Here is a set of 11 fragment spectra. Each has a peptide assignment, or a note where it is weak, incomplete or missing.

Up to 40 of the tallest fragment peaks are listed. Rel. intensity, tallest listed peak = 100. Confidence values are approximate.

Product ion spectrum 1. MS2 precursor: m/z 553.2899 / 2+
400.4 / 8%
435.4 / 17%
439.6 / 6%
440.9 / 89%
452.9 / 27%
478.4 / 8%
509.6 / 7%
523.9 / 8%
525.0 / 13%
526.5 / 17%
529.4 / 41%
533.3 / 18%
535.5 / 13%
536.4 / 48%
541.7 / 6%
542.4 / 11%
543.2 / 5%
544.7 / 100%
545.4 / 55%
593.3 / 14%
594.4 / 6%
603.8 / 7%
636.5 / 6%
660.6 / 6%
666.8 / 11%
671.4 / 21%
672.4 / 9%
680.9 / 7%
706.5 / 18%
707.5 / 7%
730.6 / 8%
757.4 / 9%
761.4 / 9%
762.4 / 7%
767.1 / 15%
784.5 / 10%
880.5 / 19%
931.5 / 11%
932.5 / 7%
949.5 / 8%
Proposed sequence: RNEAAELFR (prob. 99%)
Mods: none; Formula: C47H76N16O15; Backbone bonds with an ion: 6 of 8; Observed mass: 1104.565 Da; Residues the ladder does not order: N2-E3
Ion assignments:
| m/z | ion |
|---|---|
| 435.4 | y3 |
| 706.5 | y6 |
| 949.5 | y8 |
| 400.4 | b3 |
| 542.4 | b5 |
| 671.4 | b6 |
| 784.5 | b7 |
| 931.5 | b8 |
| 544.7 | precursor-H2O^2 |
| 672.4 | b6 M+1 |
| 707.5 | y6 M+1 |

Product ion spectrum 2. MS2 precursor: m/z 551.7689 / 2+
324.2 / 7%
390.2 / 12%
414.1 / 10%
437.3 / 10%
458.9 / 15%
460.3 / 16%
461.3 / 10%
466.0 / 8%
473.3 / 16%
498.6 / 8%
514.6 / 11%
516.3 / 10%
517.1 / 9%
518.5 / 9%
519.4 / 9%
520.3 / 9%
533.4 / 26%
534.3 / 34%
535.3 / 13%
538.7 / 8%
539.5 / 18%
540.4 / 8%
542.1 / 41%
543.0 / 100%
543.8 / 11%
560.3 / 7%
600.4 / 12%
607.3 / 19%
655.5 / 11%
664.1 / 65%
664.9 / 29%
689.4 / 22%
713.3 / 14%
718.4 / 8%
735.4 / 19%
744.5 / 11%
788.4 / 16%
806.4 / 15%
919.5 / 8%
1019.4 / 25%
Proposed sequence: DAQVEVANEK (prob. 90%)
Mods: none; Formula: C45H75N13O19; Backbone bonds with an ion: 6 of 9; Observed mass: 1101.523 Da; Residues the ladder does not order: D1-A2, N8-K10
Ion assignments:
| m/z | ion |
|---|---|
| 390.2 | y3 |
| 461.3 | y4 |
| 560.3 | y5 |
| 689.4 | y6 |
| 788.4 | y7 |
| 458.9 | y8^2 |
| 713.3 | b7 |
| 543.0 | precursor-H2O^2 |

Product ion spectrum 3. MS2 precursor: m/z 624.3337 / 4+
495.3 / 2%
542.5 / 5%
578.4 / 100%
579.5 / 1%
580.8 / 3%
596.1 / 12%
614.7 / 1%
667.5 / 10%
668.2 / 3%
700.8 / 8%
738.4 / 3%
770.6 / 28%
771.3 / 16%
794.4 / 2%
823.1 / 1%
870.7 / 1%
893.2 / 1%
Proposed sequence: GGAPLVFLDDIQMHVLQIDKER (prob. 90%)
Mods: none; Formula: C111H180N30O33S; Backbone bonds with an ion: 5 of 21; Observed mass: 2493.306 Da; Residues the ladder does not order: P4-V6, F7-L8, D10-R22
Ion assignments:
| m/z | ion |
|---|---|
| 542.5 | y13^3 |
| 580.8 | y14^3 |
| 667.5 | y16^3 |
| 770.6 | y19^3 |
| 794.4 | y20^3 |
| 495.3 | b6 |
| 771.3 | y6-NH3 |

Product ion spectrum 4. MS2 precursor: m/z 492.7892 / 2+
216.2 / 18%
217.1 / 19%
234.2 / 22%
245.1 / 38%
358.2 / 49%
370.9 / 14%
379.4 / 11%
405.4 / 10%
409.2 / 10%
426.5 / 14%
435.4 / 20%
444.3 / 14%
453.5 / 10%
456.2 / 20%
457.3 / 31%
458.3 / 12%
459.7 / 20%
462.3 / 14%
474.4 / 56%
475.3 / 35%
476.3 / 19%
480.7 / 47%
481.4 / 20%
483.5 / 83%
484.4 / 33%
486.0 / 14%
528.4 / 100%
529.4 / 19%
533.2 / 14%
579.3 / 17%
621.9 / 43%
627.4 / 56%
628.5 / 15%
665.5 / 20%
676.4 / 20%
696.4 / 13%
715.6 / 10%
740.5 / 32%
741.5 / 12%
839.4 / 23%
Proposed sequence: DEIVPVGKK (prob. 98%)
Mods: none; Formula: C44H77N11O14; Backbone bonds with an ion: 5 of 8; Observed mass: 983.564 Da; Residues the ladder does not order: V6-K9
Ion assignments:
| m/z | ion |
|---|---|
| 216.2 | y4^2 |
| 528.4 | y5 |
| 627.4 | y6 |
| 740.5 | y7 |
| 370.9 | y7^2 |
| 435.4 | y8^2 |
| 245.1 | b2 |
| 358.2 | b3 |
| 457.3 | b4 |
| 217.1 | a2 |
| 483.5 | precursor-H2O^2 |
| 458.3 | b4 M+1 |
| 529.4 | y5 M+1 |
| 628.5 | y6 M+1 |
| 741.5 | y7 M+1 |

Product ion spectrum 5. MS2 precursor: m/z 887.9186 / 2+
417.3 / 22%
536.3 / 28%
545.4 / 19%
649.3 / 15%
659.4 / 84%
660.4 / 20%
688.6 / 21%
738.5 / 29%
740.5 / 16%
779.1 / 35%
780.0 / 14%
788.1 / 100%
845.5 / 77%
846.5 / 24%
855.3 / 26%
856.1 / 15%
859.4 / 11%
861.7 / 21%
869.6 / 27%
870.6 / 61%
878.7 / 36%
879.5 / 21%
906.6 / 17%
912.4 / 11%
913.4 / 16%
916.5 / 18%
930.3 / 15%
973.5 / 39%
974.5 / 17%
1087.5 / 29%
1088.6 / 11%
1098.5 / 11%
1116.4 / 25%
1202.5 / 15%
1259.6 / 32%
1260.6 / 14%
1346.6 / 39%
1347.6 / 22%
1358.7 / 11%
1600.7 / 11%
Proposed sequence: TVVESGDNGAWNQLER (prob. 99%)
Mods: none; Formula: C74H115N23O28; Backbone bonds with an ion: 13 of 15; Observed mass: 1773.823 Da; Residues the ladder does not order: T1-V2, L14-E15
Ion assignments:
| m/z | ion |
|---|---|
| 417.3 | y3 |
| 545.4 | y4 |
| 659.4 | y5 |
| 845.5 | y6 |
| 916.5 | y7 |
| 973.5 | y8 |
| 1087.5 | y9 |
| 1202.5 | y10 |
| 1259.6 | y11 |
| 1346.6 | y12 |
| 738.5 | y13^2 |
| 788.1 | y14^2 |
| 859.4 | b9 |
| 930.3 | b10 |
| 1116.4 | b11 |
| 1358.7 | b13 |
| 1600.7 | b15 |
| 912.4 | b10-H2O |
| 913.4 | b10-NH3 |
| 1098.5 | b11-H2O |
| 878.7 | precursor-H2O^2 |
| 846.5 | y6 M+1 |
| 974.5 | y8 M+1 |
| 1088.6 | y9 M+1 |
| 1260.6 | y11 M+1 |
| 1347.6 | y12 M+1 |

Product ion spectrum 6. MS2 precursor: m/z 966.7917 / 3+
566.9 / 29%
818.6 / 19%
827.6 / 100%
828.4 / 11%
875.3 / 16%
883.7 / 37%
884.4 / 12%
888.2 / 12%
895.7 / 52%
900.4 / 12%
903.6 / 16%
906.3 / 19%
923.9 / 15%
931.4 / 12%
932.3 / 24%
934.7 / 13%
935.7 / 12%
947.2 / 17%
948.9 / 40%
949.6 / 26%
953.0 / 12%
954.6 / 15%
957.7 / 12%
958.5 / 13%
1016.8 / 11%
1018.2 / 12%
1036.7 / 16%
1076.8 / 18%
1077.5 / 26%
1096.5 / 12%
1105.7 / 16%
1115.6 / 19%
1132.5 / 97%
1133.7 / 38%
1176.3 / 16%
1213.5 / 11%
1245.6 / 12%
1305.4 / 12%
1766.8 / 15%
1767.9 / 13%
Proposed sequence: MDNIGGYSNVGFNANVLPPPSYEDVTK (prob. 60%); else none of these (prob. 40%)
Observed mass: 2897.353 Da
Ion assignments:
| m/z | ion |
|---|---|
| 1132.5 | y10 |
| 566.9 | y10^2 |
| 1245.6 | y11 |
| 895.7 | y16^2 |
| 1213.5 | y23^2 |
| 827.6 | b16^2 |
| 1766.8 | b17 |
| 883.7 | b17^2 |
| 932.3 | b18^2 |
| 1115.6 | y10-NH3 |
| 818.6 | b16-H2O^2 |
| 1133.7 | y10 M+1 |
| 1767.9 | b17 M+1 |

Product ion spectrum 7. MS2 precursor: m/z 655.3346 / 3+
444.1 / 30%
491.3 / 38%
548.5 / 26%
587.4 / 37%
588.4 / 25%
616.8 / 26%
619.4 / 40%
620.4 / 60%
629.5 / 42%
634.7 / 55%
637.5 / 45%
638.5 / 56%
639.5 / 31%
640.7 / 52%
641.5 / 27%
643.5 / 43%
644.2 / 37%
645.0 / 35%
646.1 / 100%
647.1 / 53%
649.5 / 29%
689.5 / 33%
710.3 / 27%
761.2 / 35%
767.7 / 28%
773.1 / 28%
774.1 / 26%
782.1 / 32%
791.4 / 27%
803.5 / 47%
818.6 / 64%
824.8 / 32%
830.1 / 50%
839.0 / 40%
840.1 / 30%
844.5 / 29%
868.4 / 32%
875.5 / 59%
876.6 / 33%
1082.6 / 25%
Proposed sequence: GRDDRTETVMSEVSLIR (prob. 99%)
Mods: none; Formula: C79H138N26O30S; Backbone bonds with an ion: 5 of 16; Observed mass: 1962.982 Da; Residues the ladder does not order: G1-D3, R5-M10, S11-E12, V13-L15, I16-R17
Ion assignments:
| m/z | ion |
|---|---|
| 587.4 | y5 |
| 803.5 | y7 |
| 761.2 | y13^2 |
| 818.6 | y14^2 |
| 444.1 | b4 |
| 689.5 | b12^2 |
| 839.0 | b15^2 |
| 649.5 | precursor-H2O^3 |

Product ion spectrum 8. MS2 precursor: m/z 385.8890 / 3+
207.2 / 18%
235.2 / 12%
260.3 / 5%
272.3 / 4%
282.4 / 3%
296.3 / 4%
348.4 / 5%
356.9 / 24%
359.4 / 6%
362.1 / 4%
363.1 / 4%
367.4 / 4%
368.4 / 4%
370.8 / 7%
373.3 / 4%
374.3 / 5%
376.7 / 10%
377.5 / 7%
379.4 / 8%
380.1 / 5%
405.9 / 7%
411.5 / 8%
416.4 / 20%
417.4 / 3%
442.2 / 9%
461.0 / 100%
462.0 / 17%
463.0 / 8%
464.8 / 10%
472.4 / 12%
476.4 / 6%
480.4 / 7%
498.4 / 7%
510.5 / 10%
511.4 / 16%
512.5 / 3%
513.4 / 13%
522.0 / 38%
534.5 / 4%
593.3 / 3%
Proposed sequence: IVHENFGVLK (prob. 99%)
Mods: none; Formula: C54H86N14O14; Backbone bonds with an ion: 6 of 9; Observed mass: 1154.645 Da; Residues the ladder does not order: H3-N5, L9-K10
Ion assignments:
| m/z | ion |
|---|---|
| 260.3 | y2 |
| 359.4 | y3 |
| 416.4 | y4 |
| 472.4 | y8^2 |
| 522.0 | y9^2 |
| 593.3 | b5 |
| 417.4 | y4 M+1 |

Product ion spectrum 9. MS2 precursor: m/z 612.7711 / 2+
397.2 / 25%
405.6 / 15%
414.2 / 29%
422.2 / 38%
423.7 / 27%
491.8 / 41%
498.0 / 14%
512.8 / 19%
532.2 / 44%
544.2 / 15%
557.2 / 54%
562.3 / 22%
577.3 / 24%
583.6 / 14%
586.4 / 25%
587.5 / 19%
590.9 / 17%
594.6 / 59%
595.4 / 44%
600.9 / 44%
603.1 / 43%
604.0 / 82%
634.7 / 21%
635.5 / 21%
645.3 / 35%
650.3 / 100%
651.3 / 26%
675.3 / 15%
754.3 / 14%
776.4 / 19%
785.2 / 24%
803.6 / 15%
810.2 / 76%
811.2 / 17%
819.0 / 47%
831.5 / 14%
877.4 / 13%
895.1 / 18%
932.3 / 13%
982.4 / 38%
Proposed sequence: EIGDC[+57.0215]PMFQK (prob. 90%)
Mods: carbamidomethylation on C5; Formula: C52H81N13O17S2; Backbone bonds with an ion: 4 of 9; Observed mass: 1223.528 Da; Residues the ladder does not order: E1-I2, G3-D4, P6-M7, F8-K10
Ion assignments:
| m/z | ion |
|---|---|
| 422.2 | y3 |
| 650.3 | y5 |
| 810.2 | y6 |
| 982.4 | y8 |
| 491.8 | y8^2 |
| 397.2 | b4-H2O |
| 557.2 | b5-H2O |
| 785.2 | b7-H2O |
| 932.3 | b8-H2O |
| 604.0 | precursor-H2O^2 |
| 651.3 | y5 M+1 |
| 811.2 | y6 M+1 |

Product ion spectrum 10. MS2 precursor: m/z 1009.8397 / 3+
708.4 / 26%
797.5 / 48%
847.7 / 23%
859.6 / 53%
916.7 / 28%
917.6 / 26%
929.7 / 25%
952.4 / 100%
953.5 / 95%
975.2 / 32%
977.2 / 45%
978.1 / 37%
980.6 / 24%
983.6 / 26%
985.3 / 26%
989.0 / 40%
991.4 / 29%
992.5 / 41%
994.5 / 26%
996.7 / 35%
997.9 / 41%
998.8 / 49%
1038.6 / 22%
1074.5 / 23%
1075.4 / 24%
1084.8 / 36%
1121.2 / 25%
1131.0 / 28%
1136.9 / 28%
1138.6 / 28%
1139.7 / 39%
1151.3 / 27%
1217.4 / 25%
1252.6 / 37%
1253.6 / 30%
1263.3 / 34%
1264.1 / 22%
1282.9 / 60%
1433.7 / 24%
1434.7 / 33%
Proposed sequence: SNFNPLWNTFIVGGVQDGEPFLGYIDK (prob. 90%)
Mods: none; Formula: C142H203N33O41; Backbone bonds with an ion: 8 of 26; Observed mass: 3026.497 Da; Residues the ladder does not order: S1-W7, N8-T9, F10-I11, G13-D17, G18-E19, P20-F21, G23-K27
Ion assignments:
| m/z | ion |
|---|---|
| 708.4 | y6 |
| 952.4 | y8 |
| 1138.6 | y10 |
| 847.7 | y16^2 |
| 859.6 | b7 |
| 1074.5 | b9 |
| 1433.7 | b12 |
| 1038.6 | b19^2 |
| 1217.4 | b22^2 |

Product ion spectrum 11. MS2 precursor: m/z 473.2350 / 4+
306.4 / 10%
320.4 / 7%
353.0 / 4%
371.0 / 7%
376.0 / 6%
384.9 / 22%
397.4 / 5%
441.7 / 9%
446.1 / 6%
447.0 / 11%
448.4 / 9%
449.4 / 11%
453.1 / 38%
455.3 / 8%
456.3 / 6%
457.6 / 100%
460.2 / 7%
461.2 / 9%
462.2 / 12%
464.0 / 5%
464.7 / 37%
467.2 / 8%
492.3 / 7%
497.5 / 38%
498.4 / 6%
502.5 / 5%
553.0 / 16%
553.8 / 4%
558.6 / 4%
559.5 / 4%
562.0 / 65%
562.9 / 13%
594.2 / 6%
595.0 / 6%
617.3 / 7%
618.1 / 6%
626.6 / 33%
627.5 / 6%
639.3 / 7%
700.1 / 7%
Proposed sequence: M[+15.9949]KTDFEETVKEELFK (prob. 90%)
Mods: oxidation on M1; Formula: C84H132N18O29S; Backbone bonds with an ion: 5 of 14; Observed mass: 1888.911 Da; Residues the ladder does not order: M1-D4, V9-K15
Ion assignments:
| m/z | ion |
|---|---|
| 447.0 | y7^2 |
| 497.5 | y8^2 |
| 562.0 | y9^2 |
| 626.6 | y10^2 |
| 467.2 | y11^3 |
| 492.3 | b4 |
| 639.3 | b5 |
| 384.9 | b6^2 |
| 449.4 | b7^2 |
| 553.0 | y9-H2O^2 |

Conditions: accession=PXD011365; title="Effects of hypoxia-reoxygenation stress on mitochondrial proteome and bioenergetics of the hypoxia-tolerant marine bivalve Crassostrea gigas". Organism: Magallana gigas. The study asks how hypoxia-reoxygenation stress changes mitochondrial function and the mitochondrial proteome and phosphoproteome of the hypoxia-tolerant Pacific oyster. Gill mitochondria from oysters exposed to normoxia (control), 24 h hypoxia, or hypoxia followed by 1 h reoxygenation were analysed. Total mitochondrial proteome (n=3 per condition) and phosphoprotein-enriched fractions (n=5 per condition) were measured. Digested with trypsin. Low-resolution MS/MS; allow 0.5 m/z on fragment masses.